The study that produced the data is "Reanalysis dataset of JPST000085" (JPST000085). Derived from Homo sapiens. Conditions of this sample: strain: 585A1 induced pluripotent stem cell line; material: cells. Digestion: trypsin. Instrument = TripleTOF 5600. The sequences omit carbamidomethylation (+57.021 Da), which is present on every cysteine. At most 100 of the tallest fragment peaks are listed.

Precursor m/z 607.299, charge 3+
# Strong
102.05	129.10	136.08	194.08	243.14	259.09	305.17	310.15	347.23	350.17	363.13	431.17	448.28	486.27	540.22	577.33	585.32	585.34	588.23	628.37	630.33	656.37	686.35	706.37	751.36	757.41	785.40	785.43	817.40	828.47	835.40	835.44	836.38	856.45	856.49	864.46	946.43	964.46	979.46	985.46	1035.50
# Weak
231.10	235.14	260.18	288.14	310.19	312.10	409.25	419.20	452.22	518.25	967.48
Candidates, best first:
  SRLEVAEAEEEETSIK	almost certain
Modified residues: none
Calculated mass: 1818.8847 Da
Explained intensity: 51%
Cleavages seen: 10 of 15
Source protein: WD repeat-containing protein 46 (WDR46, O15213)
Residues: 130-145
Protein's organism: Homo sapiens
Residues the ladder does not order: S1-E4, S14-K16
Annotation:
347.23	y3
448.28	y4
577.33	y5
706.37	y6
835.40	y7
964.46	y8
1035.50	y9
518.25	y9^2+
486.27	b4
585.34	b5
656.37	b6
785.40	b7
856.45	b8
129.10	y1-H2O
817.40	y7-H2O
946.43	y8-H2O
967.48	b9-H2O
828.47	a8
231.10	ET internal
243.14	LE internal
102.05	imm. E